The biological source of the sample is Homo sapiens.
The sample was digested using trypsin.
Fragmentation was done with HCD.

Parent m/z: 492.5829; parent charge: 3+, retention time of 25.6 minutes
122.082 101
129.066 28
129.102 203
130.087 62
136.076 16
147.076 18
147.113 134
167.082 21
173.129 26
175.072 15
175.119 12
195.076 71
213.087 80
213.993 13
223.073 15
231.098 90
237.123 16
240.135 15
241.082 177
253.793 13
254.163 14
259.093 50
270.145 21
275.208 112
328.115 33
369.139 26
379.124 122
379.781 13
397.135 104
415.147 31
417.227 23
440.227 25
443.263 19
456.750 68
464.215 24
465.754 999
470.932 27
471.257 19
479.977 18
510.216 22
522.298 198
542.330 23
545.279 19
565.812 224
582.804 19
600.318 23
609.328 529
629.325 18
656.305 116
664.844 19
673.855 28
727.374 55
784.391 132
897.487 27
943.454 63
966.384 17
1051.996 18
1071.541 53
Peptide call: EESSIPRADSEKK
Confidence: 99%
Modifications: none; Mass error: +0.4 ppm; Intensity explained: 71%; Protein match: Holocytochrome c-type synthase (HCCS, P53701); Organism: Homo sapiens; Measured neutral mass: 1474.727 Da
Peak labels: 129.102 y1-H2O | 130.087 y1-NH3 | 147.076 SS-CO internal | 147.113 y1 | 175.072 SS internal | 231.098 a2 | 241.082 b2-H2O | 254.163 PR internal | 259.093 b2 | 275.208 y2 | 328.115 b3-H2O | 415.147 b4-H2O | 417.227 y7(2+) | 440.227 PRAD internal | 456.750 y8-H2O(2+) | 465.754 y8(2+) | 522.298 y9(2+) | 565.812 y10(2+) | 600.318 y11-H2O(2+) | 609.328 y11(2+) | 656.305 PRADSE internal | 664.844 y12-H2O(2+) | 673.855 y12(2+)